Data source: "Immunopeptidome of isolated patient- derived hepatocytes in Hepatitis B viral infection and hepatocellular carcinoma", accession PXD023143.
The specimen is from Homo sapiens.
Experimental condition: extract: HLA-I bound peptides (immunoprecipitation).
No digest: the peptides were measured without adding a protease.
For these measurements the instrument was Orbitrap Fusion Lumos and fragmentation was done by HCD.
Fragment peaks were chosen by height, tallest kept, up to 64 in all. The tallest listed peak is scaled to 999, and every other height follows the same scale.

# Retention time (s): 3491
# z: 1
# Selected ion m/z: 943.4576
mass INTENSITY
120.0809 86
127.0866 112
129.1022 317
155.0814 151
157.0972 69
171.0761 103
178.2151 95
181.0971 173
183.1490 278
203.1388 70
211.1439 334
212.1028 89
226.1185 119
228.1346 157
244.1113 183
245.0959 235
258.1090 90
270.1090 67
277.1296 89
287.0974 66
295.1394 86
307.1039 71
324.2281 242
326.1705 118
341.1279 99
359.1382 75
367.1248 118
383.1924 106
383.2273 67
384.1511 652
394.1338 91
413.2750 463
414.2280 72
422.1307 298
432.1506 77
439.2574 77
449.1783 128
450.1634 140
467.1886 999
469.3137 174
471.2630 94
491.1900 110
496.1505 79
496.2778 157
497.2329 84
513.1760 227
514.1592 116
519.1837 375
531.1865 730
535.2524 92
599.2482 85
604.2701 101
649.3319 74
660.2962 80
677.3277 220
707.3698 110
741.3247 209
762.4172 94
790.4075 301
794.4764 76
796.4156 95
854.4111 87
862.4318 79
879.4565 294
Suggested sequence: M[+15.9949]PNGDPLLA (secure, 99%)
Modified residues: oxidation on M1
Calculated mass: 942.4481 Da
Precursor mass error: +2.4 ppm
Backbone bonds with an ion: 6 of 8
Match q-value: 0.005
Protein: Signal transducer and activator of transcription 2 (STAT2, P52630)
Residues: 816-824
Organism: Homo sapiens
Neutral mass: 942.450 Da
Marked peaks: 467.1886 is b5-64; 531.1865 is b5; 384.1511 is PNGD internal; 413.2750 is y4; 790.4075 is b8-64; 879.4565 is precursor-64; 324.2281 is PLL internal; 245.0959 is b2; 513.1760 is b5-18; 677.3277 is b7-64; 741.3247 is b7; 181.0971 is b2-64; 326.1705 is DPL internal; 514.1592 is b5-17; 383.1924 is GDPL internal; 796.4156 is y8; 854.4111 is b8; 295.1394 is b3-64; 439.2574 is DPLL internal; 359.1382 is b3; 203.1388 is y2; 270.1090 is GDP internal; 287.0974 is NGD internal